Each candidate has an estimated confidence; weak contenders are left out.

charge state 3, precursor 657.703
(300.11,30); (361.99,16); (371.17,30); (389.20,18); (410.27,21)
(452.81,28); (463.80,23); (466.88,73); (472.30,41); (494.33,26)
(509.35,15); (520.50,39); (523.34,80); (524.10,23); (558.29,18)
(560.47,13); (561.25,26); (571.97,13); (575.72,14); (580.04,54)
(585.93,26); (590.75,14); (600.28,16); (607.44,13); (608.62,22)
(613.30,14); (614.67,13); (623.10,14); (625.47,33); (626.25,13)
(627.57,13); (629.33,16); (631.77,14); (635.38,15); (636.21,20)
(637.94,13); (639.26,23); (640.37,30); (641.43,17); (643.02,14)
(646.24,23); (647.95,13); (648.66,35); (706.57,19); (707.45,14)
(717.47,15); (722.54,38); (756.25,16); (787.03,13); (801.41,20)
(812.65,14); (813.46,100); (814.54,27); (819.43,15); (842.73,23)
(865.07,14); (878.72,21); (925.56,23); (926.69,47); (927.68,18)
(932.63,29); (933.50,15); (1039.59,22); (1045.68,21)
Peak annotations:
  641.43 y5
  813.46 y7 +GD
  926.69 y8 +I
  463.80 y8++
  1039.59 y9 +L
  520.50 y9++
  625.47 y11++ +PI
  494.33 b4
  607.44 b5 +I
  722.54 b6 +D
  361.99 b6++
  819.43 b7 +P
  410.27 b7++
  932.63 b8 +I
  466.88 b8++
  1045.68 b9 +L
  523.34 b9++
  580.04 b10++ +I
  608.62 b11++ +G
  842.73 b15++
  814.54 y7 iso1
  927.68 y8 iso1
  933.50 b8 iso1
Candidate: SRHIIDPILIGDSEHIR (0.99)
Formula: C86H143N27O26
Share of listed intensity explained: 50%
Backbone bonds with an ion: 10 of 16
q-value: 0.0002
From protein: Phosphate acetyltransferase (BAE27_13435, A0A1E7YSK6)
Organism: Acidithiobacillus caldus
Precursor neutral mass: 1970.087 Da
Stretches of unproven order: S1-I4, S13-H15, I16-R17

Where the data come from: Origin (species): Acidithiobacillus caldus. Acetone-precipitated proteins dissolved in urea/thiourea, reduced with DTT, alkylated with iodoacetamide, digested with LysC then trypsin, desalted on STAGE tips; nano-LC with a 180 min gradient, Orbitrap MS/MS, positive mode, data-dependent acquisition. Sample conditions: strain: DSM 8584; genome: GCF_000175575.2; setting: axenic continuous culture, 38 °C; medium: Mackintosh basal salt medium with 5 mM potassium tetrathionate, pH 2.0. Protease used: trypsin. Mass spectrometer: LTQ Orbitrap Elite. Fragmentation method: CID. Fragment masses are of low resolution, good to about 0.5 m/z.